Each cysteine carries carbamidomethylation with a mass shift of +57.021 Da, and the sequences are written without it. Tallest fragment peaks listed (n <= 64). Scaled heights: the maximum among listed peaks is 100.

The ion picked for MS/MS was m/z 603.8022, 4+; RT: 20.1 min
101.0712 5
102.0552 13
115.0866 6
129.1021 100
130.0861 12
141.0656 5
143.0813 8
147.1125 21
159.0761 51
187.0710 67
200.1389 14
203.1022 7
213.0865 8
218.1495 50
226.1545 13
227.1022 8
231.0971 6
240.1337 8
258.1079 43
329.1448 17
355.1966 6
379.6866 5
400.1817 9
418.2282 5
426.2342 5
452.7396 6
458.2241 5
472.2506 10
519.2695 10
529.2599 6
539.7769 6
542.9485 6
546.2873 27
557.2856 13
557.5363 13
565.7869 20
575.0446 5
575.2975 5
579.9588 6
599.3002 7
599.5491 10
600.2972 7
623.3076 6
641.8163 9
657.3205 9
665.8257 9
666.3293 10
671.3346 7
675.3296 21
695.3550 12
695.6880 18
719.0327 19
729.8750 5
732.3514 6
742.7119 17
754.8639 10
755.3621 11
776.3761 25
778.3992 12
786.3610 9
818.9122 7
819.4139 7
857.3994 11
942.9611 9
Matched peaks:
mz,ion
147.1125,y1 +K
218.1495,y2 +A
418.2282,y4 +AE
546.2873,y6 +GA
675.3296,y7 +E
776.3761,y8 +T
452.7396,y9++ +K
565.7869,y11++ +PE
665.8257,y13++ +AE
729.8750,y14++ +K
778.3992,y15++ +P
519.2695,y15+++
542.9485,y16+++ +A
942.9611,y18++ +EE
695.3550,y20+++ +AK
719.0327,y21+++ +A
742.7119,y22+++ +A
557.2856,y22++++
575.0446,y23++++ +A
187.0710,b2 +DA
258.1079,b3 +A
329.1448,b4 +A
400.1817,b5 +A
657.3205,b7 +KE
786.3610,b8 +E
857.3994,b9 +A
641.8163,b13++
754.8639,b15++ +PE
818.9122,b16++ +K
579.9588,b17+++ +T
732.3514,b22+++
129.1021,y1-H2O
130.0861,y1-NH3
200.1389,y2-H2O
529.2599,y6-NH3
379.6866,y8-H2O++
159.0761,a2
599.3002,p-H2O++++
599.5491,p-NH3++++
115.0866,int(AA-CO)
143.0813,int(AA)
203.1022,int(TE-CO)
213.0865,int(TE-H2O)
226.1545,int(PK)
227.1022,int(EP)
231.0971,int(TE)
355.1966,int(PEK)
426.2342,int(EAPK)
458.2241,int(AKEE)
102.0552,imm. E
557.5363,y22++++ 13C
575.2975,y23++++ 13C
666.3293,y13++ 13C
695.6880,y20+++ 13C
755.3621,b15++ 13C
819.4139,b16++ 13C
Peptide call: DAAAAKEEAPKAEPEKTEGAAEAK
Chance of being right: 99%
Formula: C101H166N28O40
Source protein: Brain acid soluble protein 1 (BASP1, P80723)
Position in protein: 74-97
Organism: Homo sapiens
Order not fixed by the main ion series: A12-E13, P14-E15, G19-A20, A21-E22

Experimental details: In terms of species, the sample is from Homo sapiens. Conditions of this sample: method: strong cation exchange fractionation; extract: strong cation exchange peptide fraction; fraction: SCX fraction 3. Enzyme: trypsin. Fragmented using HCD.